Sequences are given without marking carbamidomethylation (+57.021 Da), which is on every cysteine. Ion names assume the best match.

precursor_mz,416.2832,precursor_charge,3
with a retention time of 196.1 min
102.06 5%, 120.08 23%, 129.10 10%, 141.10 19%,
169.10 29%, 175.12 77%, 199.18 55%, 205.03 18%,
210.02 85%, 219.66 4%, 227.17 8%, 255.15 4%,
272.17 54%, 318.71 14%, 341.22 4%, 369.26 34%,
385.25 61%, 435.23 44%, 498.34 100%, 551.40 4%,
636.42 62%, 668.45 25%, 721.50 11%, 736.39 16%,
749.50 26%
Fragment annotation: 120.08 (b2-NH3 2+); 175.12 (y1); 199.18 (internal-LL-CO); 227.17 (internal-LL); 255.15 (y2-NH3); 272.17 (y2); 318.71 (b6 2+); 369.26 (b3); 385.25 (y3); 498.34 (y4); 636.42 (b6); 668.45 (y6); 721.50 (a7); 749.50 (b7)
Best match: VRLPLGLLLPR
Certainty: very strong, 99%
Alternatives: none
Modifications: none; Elemental formula: C59H107N17O12; Calculated mass: 1245.8285 Da; Precursor mass error: -0.6 ppm; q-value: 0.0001; Measured neutral mass: 1245.828 Da

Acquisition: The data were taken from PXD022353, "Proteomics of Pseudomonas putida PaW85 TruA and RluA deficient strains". The origin of the sample is Pseudomonas putida KT2440. Conditions of this sample: strain: PaW85 (KT2440 isogenic); material: whole cells; genotype: wild type; medium: M9 glucose + casamino acids; time: mid-log phase. The digest was prepared with trypsin. Measurements were performed with LTQ Orbitrap XL as the instrument.